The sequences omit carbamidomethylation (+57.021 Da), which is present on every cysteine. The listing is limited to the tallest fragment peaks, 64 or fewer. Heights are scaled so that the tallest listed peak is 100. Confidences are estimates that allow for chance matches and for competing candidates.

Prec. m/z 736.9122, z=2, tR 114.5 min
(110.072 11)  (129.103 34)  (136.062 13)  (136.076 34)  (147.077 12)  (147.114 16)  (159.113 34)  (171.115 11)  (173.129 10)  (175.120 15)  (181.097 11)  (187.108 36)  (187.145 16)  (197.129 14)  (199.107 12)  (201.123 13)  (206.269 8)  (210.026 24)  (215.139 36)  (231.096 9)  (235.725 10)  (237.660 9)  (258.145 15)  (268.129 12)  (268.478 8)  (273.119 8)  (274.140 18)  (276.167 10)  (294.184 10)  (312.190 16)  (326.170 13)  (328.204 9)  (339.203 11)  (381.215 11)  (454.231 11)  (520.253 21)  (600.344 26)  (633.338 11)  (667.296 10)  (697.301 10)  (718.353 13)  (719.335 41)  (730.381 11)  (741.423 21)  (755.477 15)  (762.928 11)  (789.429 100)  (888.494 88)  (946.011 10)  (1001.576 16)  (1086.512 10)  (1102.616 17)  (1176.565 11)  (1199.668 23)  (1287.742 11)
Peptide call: SVSPTIVGVINMQK
Chance of being right: 99%
Other contenders: none in contention
Modifications: none
Chemical formula: C64H113N17O20S
Theoretical neutral mass: 1471.8069 Da
Precursor mass error: +2.0 ppm
Intensity explained: 59%
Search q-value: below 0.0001
Observed mass: 1471.810 Da
Order not fixed by the main ion series: S1-V2, N11-Q13
Ion assignments: y7 at 789.429; y8 at 888.494; internal TI at 215.139; b2 at 187.108; a2 at 159.113; y1-H2O at 129.103; y11 2+ at 600.344; y11 at 1199.668; b8 at 741.423; y4 at 520.253; b3 at 274.140; y10 at 1102.616; internal PTI at 312.190; y1 at 147.114; internal TI-CO at 187.145; y9 at 1001.576; y2-NH3 at 258.145; internal TI-H2O at 197.129; internal PT at 199.107; y5 at 633.338; internal PT-CO at 171.115; internal PT-H2O at 181.097; b5-H2O at 454.231

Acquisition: The analysed material came from Staphylococcus aureus. Experimental condition: material: cytoplasmic proteins; method: label-free nanoLC-MS/MS. Digestion: trypsin.